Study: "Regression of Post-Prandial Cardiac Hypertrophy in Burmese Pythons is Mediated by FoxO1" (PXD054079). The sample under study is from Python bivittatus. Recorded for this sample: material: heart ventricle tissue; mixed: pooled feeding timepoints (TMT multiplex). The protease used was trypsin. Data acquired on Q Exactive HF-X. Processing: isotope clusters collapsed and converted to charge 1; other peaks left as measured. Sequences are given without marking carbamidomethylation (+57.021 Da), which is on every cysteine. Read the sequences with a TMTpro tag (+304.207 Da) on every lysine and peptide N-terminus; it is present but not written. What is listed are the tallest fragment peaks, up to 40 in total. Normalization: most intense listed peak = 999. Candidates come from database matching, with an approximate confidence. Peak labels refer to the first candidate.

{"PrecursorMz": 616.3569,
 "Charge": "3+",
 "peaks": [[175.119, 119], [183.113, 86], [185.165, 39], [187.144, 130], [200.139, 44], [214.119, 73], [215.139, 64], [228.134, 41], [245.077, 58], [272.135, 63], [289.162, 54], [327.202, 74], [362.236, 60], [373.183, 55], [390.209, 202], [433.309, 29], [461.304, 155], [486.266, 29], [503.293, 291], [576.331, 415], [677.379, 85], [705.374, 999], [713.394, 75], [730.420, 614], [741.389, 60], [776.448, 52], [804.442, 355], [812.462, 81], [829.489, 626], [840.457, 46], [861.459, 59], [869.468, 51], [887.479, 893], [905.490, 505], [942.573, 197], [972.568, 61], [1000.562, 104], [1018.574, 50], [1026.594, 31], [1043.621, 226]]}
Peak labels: 175.119 y1+ +R; 289.162 y2+ +N; 390.209 y3+ +T; 503.293 y4+ +L; 730.420 y6+ +NL; 829.489 y7+ +V; 942.573 y8+ +I; 1043.621 y9+ +T; 362.236 b1+ +G; 461.304 b2+ +V; 576.331 b3+ +D; 705.374 b4+ +E; 804.442 b5+ +V; 905.490 b6+ +T; 1018.574 b7+ +I; 272.135 y2-NH3+; 373.183 y3-NH3+; 486.266 y4-NH3+; 713.394 y6-NH3+; 812.462 y7-NH3+; 1026.594 y9-NH3+; 887.479 b6-H2O+; 1000.562 b7-H2O+; 433.309 a2+; 677.379 a4+; 776.448 a5+; 187.144 internal TI-CO; 200.139 internal NL-CO; 214.119 internal VN; 215.139 internal TI; 228.134 internal NL; 245.077 internal DE; 327.202 internal IVN
Proposed peptides:
  GVDEVTIVNLLTNR | 99%
Modifications: only the fixed ones
Chemical formula: C74[13C]7H140N20[15N]2O26
Calculated monoisotopic mass: 1846.0485 Da
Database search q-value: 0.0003
Source protein: Annexin (ANXA2, A0A9F2WG30)
Location: 51-64
Taxon: Python bivittatus
Precursor neutral mass: 1846.049 Da
Order taken from the database: N9-L10